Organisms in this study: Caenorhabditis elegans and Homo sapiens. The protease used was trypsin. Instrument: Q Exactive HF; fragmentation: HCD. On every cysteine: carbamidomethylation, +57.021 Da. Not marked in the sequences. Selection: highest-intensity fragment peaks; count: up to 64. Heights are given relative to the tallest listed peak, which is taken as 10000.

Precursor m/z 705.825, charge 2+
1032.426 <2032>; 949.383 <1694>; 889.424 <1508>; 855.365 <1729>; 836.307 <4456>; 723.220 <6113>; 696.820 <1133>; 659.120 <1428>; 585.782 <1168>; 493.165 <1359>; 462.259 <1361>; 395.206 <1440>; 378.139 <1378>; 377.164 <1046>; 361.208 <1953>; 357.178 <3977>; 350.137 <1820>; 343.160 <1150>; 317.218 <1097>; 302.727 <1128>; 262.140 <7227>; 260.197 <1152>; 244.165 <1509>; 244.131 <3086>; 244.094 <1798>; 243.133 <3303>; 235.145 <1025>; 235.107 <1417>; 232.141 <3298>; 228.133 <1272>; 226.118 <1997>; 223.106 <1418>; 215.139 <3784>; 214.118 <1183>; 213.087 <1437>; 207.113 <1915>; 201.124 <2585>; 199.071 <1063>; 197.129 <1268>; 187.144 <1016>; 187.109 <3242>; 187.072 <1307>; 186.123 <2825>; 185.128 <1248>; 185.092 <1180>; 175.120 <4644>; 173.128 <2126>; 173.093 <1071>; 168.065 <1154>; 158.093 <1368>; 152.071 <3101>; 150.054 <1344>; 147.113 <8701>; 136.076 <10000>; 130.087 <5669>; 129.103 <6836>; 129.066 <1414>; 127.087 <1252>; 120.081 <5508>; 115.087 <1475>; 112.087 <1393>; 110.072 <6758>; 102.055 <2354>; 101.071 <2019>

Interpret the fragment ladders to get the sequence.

With a charge of 2+, the precursor at m/z 705.825 amounts to 1409.635 Da as a neutral molecule.

From a start of water plus a proton (19.018), the y ions read from the C-terminal end:
y1 147.113: +128.095 = K
y2 262.140: +115.027 = D
y3 361.208: +99.068 = V
y4 462.259: +101.051 = T
Whole peptide (MH+) minus the last y ion: 948.38 = a gap, not read here

The b ladder begins at 1.007 (a proton) and is read from the N-terminus:
b? 378.139: +377.132 = a gap, not read here
b? 493.165: +115.026 = D
b? 723.220: +230.055 = maybe D + D
b? 836.307: +113.087 = L/I
b? 949.383: +113.076 = L/I

The steps fix {377.132}D{230.055}LLTVDK, where a mass stands for residues that they leave open. L = Leu or Ile.

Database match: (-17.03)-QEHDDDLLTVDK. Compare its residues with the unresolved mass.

377.132 = (-17.03)-QEH (calculated 377.134)
230.055 = DD (calculated 230.054)
Whole peptide: calculated 1409.631 Da, measured 1409.635.

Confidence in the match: 99%
Ion assignments: 101.071 [imm. Q]; 102.055 [imm. E]; 110.072 [imm. H]; 129.103 [y1-18]; 130.087 [y1-17]; 147.113 [y1]; 213.087 [a2]; 244.131 [y2-18]; 262.140 [y2]; 361.208 [y3]; 378.139 [b3]; 462.259 [y4]; 493.165 [b4]; 585.782 [y10^2+]; 696.820 [parent-18^2+]; 723.220 [b6]; 836.307 [b7]; 949.383 [b8]; 1032.426 [b9-18]